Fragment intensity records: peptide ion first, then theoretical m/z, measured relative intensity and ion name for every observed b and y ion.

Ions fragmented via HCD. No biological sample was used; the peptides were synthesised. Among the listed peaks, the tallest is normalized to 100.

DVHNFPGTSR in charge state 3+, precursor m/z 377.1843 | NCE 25
175.119; 5 y1
215.103; 1 b2
259.140; 45 y5 2+
262.151; 10 y2
307.140; 3 b5 2+
352.162; 18 b3
355.666; 2 b6 2+
363.199; 27 y3
420.220; 100 y4
458.225; 4 y8 2+
466.204; 54 b4
517.273; 47 y5
613.273; 55 b5
767.347; 1 b7
778.384; 1 y7

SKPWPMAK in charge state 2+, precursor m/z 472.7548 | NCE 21
147.113; 2 y1
216.134; 43 b2
365.191; 22 y6 2+
429.239; 2 y7 2+
446.243; 9 y4
632.323; 2 y5
729.375; 100 y6
798.397; 1 b7

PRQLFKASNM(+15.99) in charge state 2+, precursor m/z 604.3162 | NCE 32
166.053; 85 y1
254.161; 30 b2
280.096; 41 y2
367.128; 22 y3
382.220; 11 b3
385.737; 15 b6 2+
421.256; 37 b7 2+
438.165; 15 y4
464.772; 30 b8 2+
495.304; 30 b4
521.793; 33 b9 2+
566.260; 19 y5
642.372; 81 b5
713.329; 7 y6
770.467; 100 b6
841.504; 56 b7
928.536; 22 b8
1042.579; 22 b9

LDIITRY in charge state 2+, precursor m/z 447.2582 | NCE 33
182.081; 6 y1
229.118; 41 b2
333.203; 1 y5 2+
338.182; 6 y2
342.202; 8 b3
439.230; 63 y3
552.314; 100 y4
665.398; 96 y5
712.435; 1 b6
780.425; 83 y6

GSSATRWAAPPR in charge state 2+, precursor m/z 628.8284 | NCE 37
145.061; 6 b2
175.119; 49 y1
272.172; 11 y2
369.224; 55 y3
404.178; 2 b5
440.262; 22 y4
444.720; 2 b9 2+
477.767; 2 y8 2+
493.246; 6 b10 2+
511.299; 31 y5
513.286; 2 y9 2+
556.802; 2 y10 2+
560.279; 18 b6
697.378; 56 y6
746.358; 6 b7
817.395; 16 b8
888.432; 100 b9
1082.538; 9 b11

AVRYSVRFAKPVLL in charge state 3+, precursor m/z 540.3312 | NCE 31
132.102; 11 y1
171.113; 2 b2
245.186; 39 y2
327.214; 2 b3
416.743; 5 b7 2+
441.307; 3 y4
490.277; 1 b4
525.796; 9 b9 2+
577.309; 1 b5
589.843; 58 b10 2+
638.370; 6 b11 2+
646.890; 30 y11 2+
676.378; 1 b6
687.904; 100 b12 2+
744.446; 20 b13 2+

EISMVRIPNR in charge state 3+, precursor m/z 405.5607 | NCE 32
175.119; 22 y1
193.611; 1 y3 2+
289.162; 2 y2
328.204; 8 y5 2+
377.738; 33 y6 2+
386.215; 17 y3
443.258; 23 y7 2+
486.774; 100 y8 2+
499.299; 8 y4
543.316; 7 y9 2+

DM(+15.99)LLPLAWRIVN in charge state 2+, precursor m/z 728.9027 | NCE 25
232.129; 1 y2
263.070; 25 b2
376.154; 76 b3
484.787; 4 y8 2+
489.238; 38 b4
501.314; 4 y4
541.329; 2 y9 2+
556.800; 3 b9 2+
613.342; 6 b10 2+
662.876; 3 b11 2+
687.394; 6 y5
699.375; 1 b6
758.431; 5 y6
770.412; 3 b7
871.515; 1 y7
956.491; 1 b8
968.568; 100 y8
1081.652; 7 y9
1194.736; 4 y10
1225.676; 1 b10